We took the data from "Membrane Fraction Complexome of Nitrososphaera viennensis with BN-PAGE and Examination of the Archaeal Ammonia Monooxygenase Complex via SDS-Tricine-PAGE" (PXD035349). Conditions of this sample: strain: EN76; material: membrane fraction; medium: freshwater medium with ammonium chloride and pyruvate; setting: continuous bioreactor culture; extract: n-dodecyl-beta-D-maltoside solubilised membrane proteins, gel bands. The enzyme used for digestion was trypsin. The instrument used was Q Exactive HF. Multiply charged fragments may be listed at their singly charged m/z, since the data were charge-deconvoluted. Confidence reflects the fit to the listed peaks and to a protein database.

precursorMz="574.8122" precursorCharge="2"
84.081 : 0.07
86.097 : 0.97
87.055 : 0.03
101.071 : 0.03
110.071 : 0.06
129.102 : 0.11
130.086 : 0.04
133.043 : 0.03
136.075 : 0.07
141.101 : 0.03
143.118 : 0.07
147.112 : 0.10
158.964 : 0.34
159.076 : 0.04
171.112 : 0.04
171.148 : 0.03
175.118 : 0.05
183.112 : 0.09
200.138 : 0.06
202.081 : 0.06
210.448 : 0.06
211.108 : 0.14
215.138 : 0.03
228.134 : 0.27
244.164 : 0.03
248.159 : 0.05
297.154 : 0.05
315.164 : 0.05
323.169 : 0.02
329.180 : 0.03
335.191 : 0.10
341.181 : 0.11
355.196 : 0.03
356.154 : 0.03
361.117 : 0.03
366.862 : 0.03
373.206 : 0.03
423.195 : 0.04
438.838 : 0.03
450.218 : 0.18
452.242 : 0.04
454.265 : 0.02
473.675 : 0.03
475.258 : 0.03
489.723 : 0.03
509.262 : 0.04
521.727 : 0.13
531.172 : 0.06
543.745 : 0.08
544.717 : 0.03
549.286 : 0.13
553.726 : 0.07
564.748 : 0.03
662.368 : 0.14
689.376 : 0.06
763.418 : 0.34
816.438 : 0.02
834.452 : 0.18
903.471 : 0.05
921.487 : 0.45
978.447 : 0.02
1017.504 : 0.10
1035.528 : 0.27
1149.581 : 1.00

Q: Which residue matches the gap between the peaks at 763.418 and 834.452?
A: The gap equals 71.034 and corresponds to alanine (A), which has a residue mass of 71.037.

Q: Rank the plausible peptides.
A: INSATLVDSTK - 0.99

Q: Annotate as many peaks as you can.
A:
imm. K-17: 84.08
imm. L/I: 86.10
imm. N: 87.06
y1-18: 129.10
y1-17: 130.09
y1: 147.11
int SA: 159.08
a2: 200.14
int NS: 202.08
b2-17: 211.11
int TL: 215.14
b2: 228.13
y2: 248.16
b3-18: 297.15
b3: 315.16
y3: 335.19
y7-18^2+: 373.21
y4: 450.22
y9-18^2+: 452.24
y10-18^2+: 509.26
y5: 549.29
y6: 662.37
y7: 763.42
y8-18: 816.44
y8: 834.45
y9-18: 903.47
y9: 921.49
y10: 1035.53

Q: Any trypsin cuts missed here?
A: No.

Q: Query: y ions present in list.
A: y1, y2, y3, y4, y5, y6, y7, y8, y9 and y10.